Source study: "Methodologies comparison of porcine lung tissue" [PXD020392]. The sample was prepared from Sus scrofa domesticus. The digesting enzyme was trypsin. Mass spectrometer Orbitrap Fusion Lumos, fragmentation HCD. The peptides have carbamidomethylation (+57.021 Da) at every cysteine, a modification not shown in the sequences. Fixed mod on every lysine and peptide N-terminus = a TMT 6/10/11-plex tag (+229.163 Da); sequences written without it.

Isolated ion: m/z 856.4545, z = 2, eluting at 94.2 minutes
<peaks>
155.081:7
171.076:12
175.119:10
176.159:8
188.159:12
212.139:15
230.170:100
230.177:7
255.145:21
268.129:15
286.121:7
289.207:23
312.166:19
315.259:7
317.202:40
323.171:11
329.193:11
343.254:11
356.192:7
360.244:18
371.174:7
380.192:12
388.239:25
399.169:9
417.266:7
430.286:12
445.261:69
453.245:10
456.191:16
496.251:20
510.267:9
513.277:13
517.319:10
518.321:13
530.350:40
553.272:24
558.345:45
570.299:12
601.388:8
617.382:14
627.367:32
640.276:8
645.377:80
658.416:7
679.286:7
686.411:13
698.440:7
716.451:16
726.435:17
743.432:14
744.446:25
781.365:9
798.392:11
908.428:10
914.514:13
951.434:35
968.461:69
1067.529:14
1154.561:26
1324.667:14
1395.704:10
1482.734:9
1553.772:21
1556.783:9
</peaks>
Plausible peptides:
- SAGISVP[Oxidation]GPMGPSGPR	0.95
Formula: C70[13C]4H123N20[15N]O23S | Explained intensity: 78% | Bond coverage: 11 of 15 | From protein: Alpha1 chain of type I collagen (COL1A1, A0A1S7J210) | Residues: 174-189 | Protein's organism: Sus scrofa | Measured neutral mass: 1710.894 Da | Stretches of unproven order: P7-G8, P9-M10, P12-S13, G14-P15
What each peak is:
  155.081 GP internal
  171.076 P[Oxidation]G internal
  175.119 y1
  230.170 tag ion
  255.145 y2-17
  268.129 P[Oxidation]GP internal
  286.121 GPM internal
  289.207 a1
  312.166 y3-17
  317.202 b1
  329.193 y3
  360.244 a2
  388.239 b2
  399.169 P[Oxidation]GPM internal
  417.266 a3
  445.261 b3
  456.191 P[Oxidation]GPMG internal
  496.251 y5-17
  513.277 y5
  530.350 a4
  553.272 y6-17
  558.345 b4
  570.299 y6
  617.382 a5
  627.367 b5-18
  645.377 b5
  716.451 a6
  726.435 b6-18
  744.446 b6
  781.365 y8-17
  798.392 y8
  914.514 b8
  951.434 y10-17
  968.461 y10
  1067.529 y11
  1154.561 y12
  1324.667 y14
  1395.704 y15